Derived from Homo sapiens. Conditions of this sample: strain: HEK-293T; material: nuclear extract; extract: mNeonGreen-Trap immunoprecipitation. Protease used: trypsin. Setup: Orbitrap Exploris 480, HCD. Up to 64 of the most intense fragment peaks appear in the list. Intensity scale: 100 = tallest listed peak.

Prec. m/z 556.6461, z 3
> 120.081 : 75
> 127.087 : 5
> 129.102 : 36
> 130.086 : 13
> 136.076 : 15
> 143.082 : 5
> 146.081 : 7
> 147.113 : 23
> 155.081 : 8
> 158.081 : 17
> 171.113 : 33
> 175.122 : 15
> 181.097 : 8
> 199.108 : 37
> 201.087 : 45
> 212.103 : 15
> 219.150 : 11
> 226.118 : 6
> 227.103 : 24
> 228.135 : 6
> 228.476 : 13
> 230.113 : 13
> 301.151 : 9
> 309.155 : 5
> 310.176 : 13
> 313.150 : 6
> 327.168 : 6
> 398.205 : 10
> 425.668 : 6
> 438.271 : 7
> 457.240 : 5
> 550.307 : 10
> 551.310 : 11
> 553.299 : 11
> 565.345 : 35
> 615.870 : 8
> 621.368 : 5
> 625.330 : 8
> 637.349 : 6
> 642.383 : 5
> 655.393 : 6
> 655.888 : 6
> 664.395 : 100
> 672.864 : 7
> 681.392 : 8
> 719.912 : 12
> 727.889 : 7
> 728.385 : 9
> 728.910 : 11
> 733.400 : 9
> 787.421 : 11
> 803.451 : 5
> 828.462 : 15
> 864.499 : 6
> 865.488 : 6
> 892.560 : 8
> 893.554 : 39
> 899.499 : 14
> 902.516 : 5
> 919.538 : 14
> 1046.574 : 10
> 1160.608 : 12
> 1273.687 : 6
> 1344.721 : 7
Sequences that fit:
  GGPEPTPLVQTFLRR, 90%
Modifications: none
Molecular formula: C75H122N22O21
Calculated monoisotopic mass: 1666.9155 Da
Mass error: +0.6 ppm
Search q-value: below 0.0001
Protein's organism: Homo sapiens
Measured neutral mass: 1666.916 Da
Order taken from the database: G1-P3, P7-L8, V9-R14
Marked peaks: 664.395 [y11++], 120.081 [F immonium], 565.345 [y9++], 175.122 [y1+], 212.103 [b3+], 919.538 [y7+], 719.912 [y12-H2O++], 728.910 [y12++], 615.870 [y10++], 438.271 [internal PLVQ], 655.888 [y11-NH3++], 655.393 [y11-H2O++], 902.516 [y7-NH3+], 803.451 [y6-NH3+]